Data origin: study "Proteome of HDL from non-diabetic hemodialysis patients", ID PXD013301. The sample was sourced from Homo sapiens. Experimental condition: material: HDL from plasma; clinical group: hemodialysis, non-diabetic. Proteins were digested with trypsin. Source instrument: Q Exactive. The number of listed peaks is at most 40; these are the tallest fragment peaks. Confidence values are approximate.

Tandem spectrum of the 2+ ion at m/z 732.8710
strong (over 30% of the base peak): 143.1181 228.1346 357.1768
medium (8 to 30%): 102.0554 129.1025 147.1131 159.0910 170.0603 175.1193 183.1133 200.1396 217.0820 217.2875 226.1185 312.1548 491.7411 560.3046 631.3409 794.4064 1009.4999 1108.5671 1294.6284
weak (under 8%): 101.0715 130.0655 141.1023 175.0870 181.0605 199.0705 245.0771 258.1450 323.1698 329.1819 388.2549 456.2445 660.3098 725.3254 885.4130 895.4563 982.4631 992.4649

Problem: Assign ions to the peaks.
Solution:
  147.1131 y1 +K
  388.2549 y3 +LQ
  560.3046 y5 +GD
  631.3409 y6 +A
  794.4064 y7 +Y
  895.4563 y8 +T
  1009.4999 y9 +N
  1108.5671 y10 +V
  1294.6284 y12 +GE
  228.1346 b2 +[+57.0215]-LG
  357.1768 b3 +E
  456.2445 b4 +V
  129.1025 y1-H2O
  258.1450 y2-NH3
  992.4649 y9-NH3
  143.1181 a1
  200.1396 a2
  329.1819 a3
  101.0715 Imm-Q
  102.0554 Imm-E

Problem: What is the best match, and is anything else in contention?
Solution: [+57.0215]-LGEVNTYAGDLQK, probability 0.85